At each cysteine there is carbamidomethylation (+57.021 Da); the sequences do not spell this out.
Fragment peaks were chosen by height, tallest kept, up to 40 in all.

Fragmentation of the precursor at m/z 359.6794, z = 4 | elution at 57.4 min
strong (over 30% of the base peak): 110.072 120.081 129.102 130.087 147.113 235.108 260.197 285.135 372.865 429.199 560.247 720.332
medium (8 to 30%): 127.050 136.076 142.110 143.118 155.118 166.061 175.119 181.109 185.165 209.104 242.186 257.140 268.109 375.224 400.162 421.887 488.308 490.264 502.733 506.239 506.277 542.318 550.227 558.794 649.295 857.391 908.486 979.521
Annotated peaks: imm H = 110.072 | y2 = 260.197 | y1 = 147.113 | y1-18 = 129.102 | imm F = 120.081 | y1-17 = 130.087 | internal FH = 285.135 | y9^3 = 372.865 | y9^2 = 558.794 | y8^2 = 490.264 | internal HA = 209.104 | y10^3 = 421.887 | internal YRDD = 550.227 | imm Y = 136.076 | y8 = 979.521 | internal FH-28 = 257.140 | y2-18 = 242.186 | internal HA-28 = 181.109 | internal N(+0.98)FH = 400.162 | y7 = 908.486 | y3 = 375.224
Putative peptide: GN(+0.98)FHAVYRDDLK - 0.99
Mods: deamidation on N2
Mass error: -0.5 ppm
Explained intensity: 64%
From protein: Protein S100-A8 (S100A8, P05109)
Location: 24-35
Taxon: Homo sapiens
Stretches of unproven order: G1-N2, V6-D9

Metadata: Sample: Homo sapiens. Conditions of this sample: material: saliva; clinical group: healthy; fraction: 4. Proteins were digested with trypsin. The data were collected using HCD fragmentation.